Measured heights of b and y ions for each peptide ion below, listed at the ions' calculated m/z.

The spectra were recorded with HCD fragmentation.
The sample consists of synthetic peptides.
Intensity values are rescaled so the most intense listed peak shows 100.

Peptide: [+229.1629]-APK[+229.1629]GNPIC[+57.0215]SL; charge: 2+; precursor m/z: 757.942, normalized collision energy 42
132.102 [3] y1
219.134 [3] y2
301.207 [36] b1
379.165 [6] y3
398.260 [2] b2
463.795 [100] b5^2
512.321 [30] b6^2
568.863 [11] b7^2
589.301 [2] y5
648.879 [2] b8^2
812.539 [1] b4
926.582 [8] b5
1214.677 [4] y9

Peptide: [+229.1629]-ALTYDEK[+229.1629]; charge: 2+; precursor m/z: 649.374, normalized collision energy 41
301.207 [100] b1
376.276 [70] y1
414.291 [42] b2
505.318 [89] y2
515.339 [41] b3
620.345 [29] y3
678.402 [10] b4
783.409 [24] y4
793.429 [56] b5
884.456 [30] y5
922.472 [17] b6
997.540 [20] y6

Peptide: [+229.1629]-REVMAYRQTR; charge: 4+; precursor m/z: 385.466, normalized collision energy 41
175.119 [100] y1
193.639 [28] b1^2
258.161 [43] b2^2
276.167 [22] y2
307.695 [28] b3^2
362.198 [12] y5^2
373.215 [46] b4^2
386.271 [10] b1
397.717 [19] y6^2
404.225 [31] y3
408.734 [22] b5^2
463.237 [25] y7^2
577.293 [9] y9^2
614.382 [9] b3
745.423 [17] b4
816.460 [10] b5

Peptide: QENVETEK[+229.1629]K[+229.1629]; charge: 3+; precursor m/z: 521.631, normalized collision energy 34
258.108 [6] b2
367.270 [10] y2^2
372.151 [3] b3
376.276 [6] y1
431.792 [15] y3^2
482.316 [57] y4^2
546.837 [100] y5^2
596.371 [23] y6^2
653.393 [44] y7^2
717.914 [9] y8^2

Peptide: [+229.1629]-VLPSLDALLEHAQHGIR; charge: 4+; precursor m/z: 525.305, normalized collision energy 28
175.119 [4] y1
241.645 [1] y4^2
329.239 [9] b1
341.193 [1] y6^2
345.224 [6] y3
354.193 [3] y9^3
391.888 [6] y10^3
409.723 [20] y7^2
415.567 [8] y11^3
442.323 [65] b2
453.909 [9] y12^3
474.244 [21] y8^2
482.283 [6] y4
491.604 [5] y13^3
530.786 [62] y9^2
539.375 [1] b3
552.965 [7] y15^3
587.328 [49] y10^2
610.342 [5] y5
622.847 [52] y11^2
626.407 [68] b4
680.360 [100] y12^2
681.379 [33] y6
736.902 [15] y13^2
739.492 [7] b5
780.418 [10] y14^2
818.438 [6] y7
854.518 [10] b6
925.556 [7] b7
947.481 [5] y8
1060.565 [2] y9

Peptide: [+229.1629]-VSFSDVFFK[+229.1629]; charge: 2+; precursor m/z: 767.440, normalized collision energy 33
329.239 [100] b1
376.276 [59] y1
416.271 [36] b2
523.344 [36] y2
563.339 [16] b3
650.371 [9] b4
670.413 [31] y3
765.398 [55] b5
769.481 [39] y4
864.466 [17] b6
884.508 [7] y5
971.540 [12] y6
1011.535 [13] b7
1118.608 [7] y7
1158.603 [7] b8
1205.640 [22] y8

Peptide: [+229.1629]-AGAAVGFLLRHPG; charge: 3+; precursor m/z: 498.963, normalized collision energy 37
120.081 [52] immonium F
173.092 [77] y2
301.207 [6] b1
310.151 [8] y3
346.714 [5] y6^2
358.229 [5] b2
420.248 [5] y7^2
429.266 [44] b3
448.759 [6] y8^2
466.252 [12] y4
500.303 [100] b4
579.336 [40] y5
593.369 [66] b10^2
599.371 [16] b5
656.393 [53] b6
661.898 [27] b11^2
692.420 [30] y6
803.461 [18] b7
839.489 [12] y7
896.510 [37] y8
916.545 [9] b8
1029.629 [4] b9

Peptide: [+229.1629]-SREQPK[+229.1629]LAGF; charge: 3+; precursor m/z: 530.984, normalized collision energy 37
166.086 [100] y1
223.108 [84] y2
237.155 [42] b2^2
294.145 [16] y3
301.677 [58] b3^2
317.202 [10] b1
365.706 [48] b4^2
407.229 [10] y4
414.232 [6] b5^2
473.303 [10] b2
592.861 [71] b6^2
602.346 [84] b3
637.875 [10] y9^2
649.403 [32] b7^2
684.922 [26] b8^2
730.405 [39] b4
764.487 [23] y5
827.457 [26] b5
861.540 [87] y6
989.598 [13] y7
1118.641 [13] y8

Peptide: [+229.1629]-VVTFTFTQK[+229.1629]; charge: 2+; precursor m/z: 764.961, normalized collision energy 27
329.239 [100] b1
376.276 [37] y1
428.307 [61] b2
504.334 [17] y2
529.355 [28] b3
605.382 [23] y3
676.423 [18] b4
752.450 [20] y4
777.471 [15] b5
853.498 [20] y5
924.539 [6] b6
1000.567 [10] y6
1025.587 [5] b7
1101.614 [11] y7
1200.683 [12] y8

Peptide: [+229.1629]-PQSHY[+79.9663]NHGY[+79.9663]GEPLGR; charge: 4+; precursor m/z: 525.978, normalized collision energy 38
175.119 [16] y1
221.642 [39] y4^2
232.140 [28] y2
340.190 [5] b4^2
345.224 [34] y3
391.840 [7] b7^3
410.847 [23] b8^3
442.277 [100] y4
461.705 [4] b5^2
491.857 [20] b9^3
510.864 [19] b10^3
518.726 [5] b6^2
533.229 [6] y9^2
553.878 [13] b11^3
586.229 [6] b12^3
587.256 [12] b7^2
615.766 [13] b8^2
628.341 [26] y6
737.281 [10] b9^2
765.792 [14] b10^2
830.313 [12] b11^2
871.371 [5] y7
928.392 [10] y8

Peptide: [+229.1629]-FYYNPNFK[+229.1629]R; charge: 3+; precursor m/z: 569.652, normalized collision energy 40
175.119 [74] y1
377.239 [64] b1
445.774 [24] y5^2
502.796 [10] y6^2
540.302 [100] b2
584.327 [14] y7^2
665.859 [28] y8^2
703.365 [54] b3
766.919 [17] b8^2
817.408 [63] b4
890.541 [41] y5
1004.584 [14] y6
1167.647 [10] y7
1330.711 [7] y8